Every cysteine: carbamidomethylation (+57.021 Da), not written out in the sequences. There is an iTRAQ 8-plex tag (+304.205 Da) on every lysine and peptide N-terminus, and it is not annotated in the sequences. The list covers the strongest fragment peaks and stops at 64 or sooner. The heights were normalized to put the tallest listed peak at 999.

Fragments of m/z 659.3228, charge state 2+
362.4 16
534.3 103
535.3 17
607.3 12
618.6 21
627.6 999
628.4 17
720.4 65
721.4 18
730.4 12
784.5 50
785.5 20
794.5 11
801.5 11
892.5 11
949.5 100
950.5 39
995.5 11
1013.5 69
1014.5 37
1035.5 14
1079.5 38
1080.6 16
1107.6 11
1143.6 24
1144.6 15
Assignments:
784.5,y6
534.3,b3 +GGD
794.5,b5 +LM(+15.99)
1143.6,b8 +AYD
535.3,b3 isotope
785.5,y6 isotope
1144.6,b8 isotope
Ranked matches:
* GGDLM(+15.99)AYDR (prob. 0.90)
Modified residues: oxidation on M5
Intensity explained: 14%
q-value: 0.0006

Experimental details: Derived from Rattus rattus. Proteins digested, iTRAQ 8-plex labelled, pooled, fractionated by liquid chromatography (fractions each run separately), analysed by LC-MS/MS on LTQ Orbitrap Velos. Digestion protease: trypsin. Which instrument and fragmentation? LTQ Orbitrap Velos and CID. The fragment scans are low resolution (about ±0.5 m/z).